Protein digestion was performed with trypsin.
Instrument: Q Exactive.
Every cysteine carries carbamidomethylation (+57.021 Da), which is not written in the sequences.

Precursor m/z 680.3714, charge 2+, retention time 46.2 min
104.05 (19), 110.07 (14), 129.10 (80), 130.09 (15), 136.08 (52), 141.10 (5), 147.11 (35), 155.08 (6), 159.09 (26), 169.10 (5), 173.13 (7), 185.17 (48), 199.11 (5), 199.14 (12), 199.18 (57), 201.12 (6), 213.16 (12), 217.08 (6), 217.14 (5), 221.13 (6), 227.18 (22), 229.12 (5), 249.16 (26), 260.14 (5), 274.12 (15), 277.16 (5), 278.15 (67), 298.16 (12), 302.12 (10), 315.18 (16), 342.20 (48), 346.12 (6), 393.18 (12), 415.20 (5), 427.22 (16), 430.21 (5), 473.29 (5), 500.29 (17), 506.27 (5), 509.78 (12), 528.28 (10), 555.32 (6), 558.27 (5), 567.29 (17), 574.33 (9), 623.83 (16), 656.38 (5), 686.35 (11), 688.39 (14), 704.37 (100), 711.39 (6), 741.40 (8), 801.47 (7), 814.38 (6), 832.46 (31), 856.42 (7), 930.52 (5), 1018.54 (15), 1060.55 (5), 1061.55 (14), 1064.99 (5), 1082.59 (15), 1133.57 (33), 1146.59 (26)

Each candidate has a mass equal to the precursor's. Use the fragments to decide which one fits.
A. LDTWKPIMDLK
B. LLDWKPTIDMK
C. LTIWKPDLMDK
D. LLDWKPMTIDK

It's B: LLDWKPTIDMK. Looking at matched b and y ions, we get 5 for A, 16 for B, 4 for C and 12 for D.

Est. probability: 0.99
Peak labels: 104.05: imm(M) | 129.10: y1-18 | 130.09: y1-17 | 147.11: y1 | 159.09: imm(W) | 199.11: internal PT | 199.18: a2 | 201.12: internal LD-28 | 227.18: b2 | 229.12: internal LD | 260.14: y2-18 | 274.12: internal DW-28 | 278.15: y2 | 302.12: internal DW | 315.18: internal WK | 342.20: b3 | 393.18: y3 | 415.20: internal LDW | 427.22: internal PTID | 430.21: internal DWK | 500.29: a4 | 506.27: y4 | 509.78: y8^2 | 528.28: b4 | 558.27: internal PTIDM | 567.29: y9^2 | 623.83: y10^2 | 656.38: b5 | 686.35: y6-18 | 704.37: y6 | 832.46: y7 | 1018.54: y8 | 1082.59: b9 | 1133.57: y9